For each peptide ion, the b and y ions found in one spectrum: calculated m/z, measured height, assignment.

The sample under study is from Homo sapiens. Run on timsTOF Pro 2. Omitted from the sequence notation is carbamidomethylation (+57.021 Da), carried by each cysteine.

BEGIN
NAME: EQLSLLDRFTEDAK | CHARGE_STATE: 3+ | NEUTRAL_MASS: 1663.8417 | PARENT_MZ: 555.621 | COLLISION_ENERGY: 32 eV
#m/z | norm. int. (%) | Annotation
218.150 | 32 | y2
333.177 | 45 | y3
371.193 | 33 | b3
433.722 | 42 | y7²⁺
462.219 | 43 | y4
491.235 | 39 | y8²⁺
547.777 | 45 | y9²⁺
563.267 | 29 | y5
571.309 | 33 | b5
604.320 | 35 | y10²⁺
647.836 | 53 | y11²⁺
704.378 | 100 | y12²⁺
710.336 | 35 | y6
759.875 | 42 | b13²⁺
768.407 | 29 | y13²⁺
866.437 | 24 | y7
981.464 | 32 | y8
1094.548 | 8 | y9
1207.632 | 12 | y10
1294.664 | 18 | y11
END

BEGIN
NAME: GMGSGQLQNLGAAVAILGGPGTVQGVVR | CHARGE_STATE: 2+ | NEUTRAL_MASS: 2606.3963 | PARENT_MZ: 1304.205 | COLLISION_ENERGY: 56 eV
#m/z | norm. int. (%) | Annotation
430.277 | 100 | y4
518.203 | 83 | b6
558.336 | 45 | y5
631.287 | 52 | b7
657.404 | 33 | y6
759.345 | 53 | b8
815.473 | 43 | y8
873.388 | 71 | b9
912.526 | 80 | y9
969.548 | 26 | y10
986.472 | 83 | b10
1026.569 | 75 | y11
1043.494 | 78 | b11
1114.531 | 54 | b12
1139.653 | 9 | y12
1185.568 | 18 | b13
1252.737 | 63 | y13
1284.636 | 82 | b14
1323.774 | 50 | y14
1355.674 | 83 | b15
1468.758 | 20 | b16
1564.917 | 29 | y17
1581.842 | 11 | b17
1621.938 | 47 | y18
END

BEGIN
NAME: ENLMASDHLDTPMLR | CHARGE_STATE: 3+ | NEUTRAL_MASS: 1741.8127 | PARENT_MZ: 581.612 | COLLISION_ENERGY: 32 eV
#m/z | norm. int. (%) | Annotation
244.093 | 25 | b2
288.203 | 20 | y2
357.177 | 28 | b3
419.243 | 20 | y3
491.761 | 29 | y8²⁺
516.296 | 41 | y4
549.274 | 24 | y9²⁺
592.790 | 54 | y10²⁺
614.269 | 20 | b11²⁺
617.344 | 70 | y5
628.309 | 100 | y11²⁺
662.796 | 28 | b12²⁺
693.829 | 94 | y12²⁺
732.371 | 51 | y6
750.371 | 43 | y13²⁺
807.392 | 17 | y14²⁺
845.455 | 75 | y7
982.514 | 14 | y8
1097.541 | 18 | y9
1184.573 | 12 | y10
1255.610 | 16 | y11
1386.650 | 18 | y12
END